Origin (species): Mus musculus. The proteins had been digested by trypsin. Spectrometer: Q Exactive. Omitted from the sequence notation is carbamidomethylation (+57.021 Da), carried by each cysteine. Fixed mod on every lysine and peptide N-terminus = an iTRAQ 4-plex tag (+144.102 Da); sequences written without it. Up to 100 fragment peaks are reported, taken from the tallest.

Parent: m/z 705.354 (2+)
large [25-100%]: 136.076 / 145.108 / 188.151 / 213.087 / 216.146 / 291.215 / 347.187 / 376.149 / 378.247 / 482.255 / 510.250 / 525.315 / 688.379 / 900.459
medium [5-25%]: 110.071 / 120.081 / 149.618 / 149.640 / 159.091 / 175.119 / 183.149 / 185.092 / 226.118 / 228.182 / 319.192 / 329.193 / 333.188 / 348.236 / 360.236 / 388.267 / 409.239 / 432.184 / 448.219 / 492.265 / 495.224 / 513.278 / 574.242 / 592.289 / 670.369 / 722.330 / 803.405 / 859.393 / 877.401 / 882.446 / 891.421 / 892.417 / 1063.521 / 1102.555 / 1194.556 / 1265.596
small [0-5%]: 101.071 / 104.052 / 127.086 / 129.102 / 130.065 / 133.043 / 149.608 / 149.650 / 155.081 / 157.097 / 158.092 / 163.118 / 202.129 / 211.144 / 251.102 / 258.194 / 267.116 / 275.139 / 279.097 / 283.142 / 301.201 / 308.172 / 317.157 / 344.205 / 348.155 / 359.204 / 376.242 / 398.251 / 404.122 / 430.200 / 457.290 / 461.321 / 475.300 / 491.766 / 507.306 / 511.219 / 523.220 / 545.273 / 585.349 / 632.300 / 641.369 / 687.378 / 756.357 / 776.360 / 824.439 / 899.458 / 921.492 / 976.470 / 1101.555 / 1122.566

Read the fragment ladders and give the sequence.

The precursor ion (m/z 705.354, charge 2+) has a neutral mass of 1408.693 Da.

Here is the y series, read from the C-terminus and starting from water plus a proton (19.018):
y1 291.215: +272.197 = K(+144.10)
y2 378.247: +87.032 = S
y3 525.315: +147.068 = F
y4 688.379: +163.064 = Y
y5 803.405: +115.026 = D
y6 900.459: +97.054 = P
y7 1063.521: +163.062 = Y
y8 1194.556: +131.035 = M
Delta mass, final y ion to intact peptide (MH+): 215.14 = A with the terminal +144.10

Start at 1.007 (a proton) and follow the b series from the N-terminus:
b1 216.146: +215.139 = A with the terminal +144.10
b2 347.187: +131.041 = M
b3 510.250: +163.063 = Y
b5 722.330: +212.080 = maybe D + P; order not shown

This spectrum was matched to AMYPDYFSK, which has a computed mass of 1408.694 Da.

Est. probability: 0.99
Ion assignments: 104.052 is imm(M), 120.081 is imm(F), 136.076 is imm(Y), 145.108 is whole tag, 185.092 is PD-CO internal, 188.151 is a1, 213.087 is PD internal, 216.146 is b1, 251.102 is DY-CO internal, 279.097 is DY internal, 291.215 is y1, 319.192 is a2, 347.187 is b2, 360.236 is y2-H2O, 376.149 is YPD internal, 378.247 is y2, 482.255 is a3, 507.306 is y3-H2O, 510.250 is b3, 523.220 is PDYF internal, 525.315 is y3, 670.369 is y4-H2O, 688.379 is y4, 722.330 is b5, 803.405 is y5, 882.446 is y6-H2O, 900.459 is y6, 1063.521 is y7, 1194.556 is y8